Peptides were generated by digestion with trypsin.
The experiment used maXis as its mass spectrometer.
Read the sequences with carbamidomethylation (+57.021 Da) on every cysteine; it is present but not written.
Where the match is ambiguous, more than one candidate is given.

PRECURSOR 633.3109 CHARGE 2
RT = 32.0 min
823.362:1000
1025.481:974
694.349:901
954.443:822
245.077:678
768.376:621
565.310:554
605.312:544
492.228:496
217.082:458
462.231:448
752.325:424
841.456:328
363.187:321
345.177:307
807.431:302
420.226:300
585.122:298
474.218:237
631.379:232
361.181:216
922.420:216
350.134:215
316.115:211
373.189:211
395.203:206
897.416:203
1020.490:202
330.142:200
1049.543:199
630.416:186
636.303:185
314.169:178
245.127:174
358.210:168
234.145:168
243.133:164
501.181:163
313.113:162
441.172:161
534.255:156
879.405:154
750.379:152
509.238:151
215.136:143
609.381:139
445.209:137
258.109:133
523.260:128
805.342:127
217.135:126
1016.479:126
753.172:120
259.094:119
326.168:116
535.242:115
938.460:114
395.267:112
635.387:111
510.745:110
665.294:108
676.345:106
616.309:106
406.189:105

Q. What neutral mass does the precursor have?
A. Neutral mass: 1264.607 Da; formula: (m/z − 1.00728) × 2.

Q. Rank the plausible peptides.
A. ESNQIEGIYGR
P(correct): 99%

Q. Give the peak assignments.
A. {"b2": 217.082, "b3-H2O": 313.113, "y3": 395.203, "b4-H2O": 441.172, "y5": 565.310, "y6-H2O": 676.345, "y6": 694.349, "y7": 807.431, "b9-H2O": 1016.479, "y9": 1049.543}

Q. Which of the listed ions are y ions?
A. y3, y5, y6, y7 and y9.